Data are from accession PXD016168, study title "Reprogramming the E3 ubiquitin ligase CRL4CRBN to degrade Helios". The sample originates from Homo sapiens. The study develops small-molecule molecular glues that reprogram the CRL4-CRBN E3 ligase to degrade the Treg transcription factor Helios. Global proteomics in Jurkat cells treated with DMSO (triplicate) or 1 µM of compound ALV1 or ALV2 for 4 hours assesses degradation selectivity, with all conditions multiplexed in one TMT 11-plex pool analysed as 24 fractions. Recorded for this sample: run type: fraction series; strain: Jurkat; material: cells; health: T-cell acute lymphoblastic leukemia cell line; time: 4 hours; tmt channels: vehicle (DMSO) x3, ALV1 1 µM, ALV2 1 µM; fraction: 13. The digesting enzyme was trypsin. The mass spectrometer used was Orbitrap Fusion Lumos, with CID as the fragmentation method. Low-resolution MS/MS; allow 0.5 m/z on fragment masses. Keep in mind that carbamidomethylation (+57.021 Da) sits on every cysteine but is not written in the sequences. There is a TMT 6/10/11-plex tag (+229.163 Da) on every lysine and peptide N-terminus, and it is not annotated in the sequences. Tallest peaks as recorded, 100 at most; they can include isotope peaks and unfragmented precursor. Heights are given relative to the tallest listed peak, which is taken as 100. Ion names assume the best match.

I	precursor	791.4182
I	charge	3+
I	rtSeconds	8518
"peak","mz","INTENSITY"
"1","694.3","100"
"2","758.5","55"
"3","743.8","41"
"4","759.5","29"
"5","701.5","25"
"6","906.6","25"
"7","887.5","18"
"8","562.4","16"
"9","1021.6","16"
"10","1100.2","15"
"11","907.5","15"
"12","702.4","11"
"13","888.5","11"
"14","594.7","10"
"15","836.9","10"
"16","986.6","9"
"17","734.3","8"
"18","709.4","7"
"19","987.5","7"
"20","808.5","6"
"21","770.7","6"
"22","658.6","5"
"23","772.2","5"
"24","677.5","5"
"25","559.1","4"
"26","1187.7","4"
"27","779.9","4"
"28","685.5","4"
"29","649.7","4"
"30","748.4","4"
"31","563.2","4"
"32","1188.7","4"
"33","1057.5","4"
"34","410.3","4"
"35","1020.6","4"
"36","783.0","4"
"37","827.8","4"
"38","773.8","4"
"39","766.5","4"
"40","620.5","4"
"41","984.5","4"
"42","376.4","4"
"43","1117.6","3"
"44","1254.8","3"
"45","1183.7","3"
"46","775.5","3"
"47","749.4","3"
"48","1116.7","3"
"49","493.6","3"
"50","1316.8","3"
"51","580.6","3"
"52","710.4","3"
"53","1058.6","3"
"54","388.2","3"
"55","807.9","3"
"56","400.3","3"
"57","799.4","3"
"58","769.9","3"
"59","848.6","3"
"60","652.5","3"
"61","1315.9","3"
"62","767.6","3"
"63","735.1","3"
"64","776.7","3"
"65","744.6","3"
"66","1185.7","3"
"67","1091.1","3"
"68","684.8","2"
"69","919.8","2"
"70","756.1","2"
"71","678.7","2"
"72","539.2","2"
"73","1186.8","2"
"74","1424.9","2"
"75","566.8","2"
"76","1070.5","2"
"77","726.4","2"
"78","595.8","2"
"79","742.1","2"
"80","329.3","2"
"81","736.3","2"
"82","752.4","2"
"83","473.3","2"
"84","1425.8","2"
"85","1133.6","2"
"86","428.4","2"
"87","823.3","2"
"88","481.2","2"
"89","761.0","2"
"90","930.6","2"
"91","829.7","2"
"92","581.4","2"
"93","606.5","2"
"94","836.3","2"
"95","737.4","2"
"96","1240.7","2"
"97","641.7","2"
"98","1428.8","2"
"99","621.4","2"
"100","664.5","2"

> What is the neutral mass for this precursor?
Applying (m/z − 1.00728) × 3 yields 2371.233 Da.

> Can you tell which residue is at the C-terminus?
Arginine (R).

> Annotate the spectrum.
388.2 -> y3, 701.5 -> y6, 758.5 -> y7, 887.5 -> y8, 986.6 -> y9, 1057.5 -> y10, 1185.7 -> y11, 734.3 -> y14^2+, 473.3 -> b3, 620.5 -> b4, 748.4 -> b5, 906.6 -> b7, 1116.7 -> b9, 1187.7 -> b10, 594.7 -> b10^2+, 1315.9 -> b11, 694.3 -> b12^2+, 743.8 -> b13^2+, 836.9 -> b15^2+, 621.4 -> b4 isotope, 702.4 -> y6 isotope, 759.5 -> y7 isotope, 888.5 -> y8 isotope, 907.5 -> b7 isotope, 1058.6 -> y10 isotope, 1186.8 -> y11 isotope, 1188.7 -> b10 isotope

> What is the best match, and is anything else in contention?
1) ATAFQGTPLAQAVEGPSENVR (confidence 0.99)

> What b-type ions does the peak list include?
b3, b4, b5, b7, b9, b10, b11, b12, b13 and b15.

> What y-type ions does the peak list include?
y3, y6, y7, y8, y9, y10, y11 and y14.

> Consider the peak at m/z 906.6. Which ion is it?
m/z 906.6 = b7; the first 7 residues (ATAFQGT), charge 1+.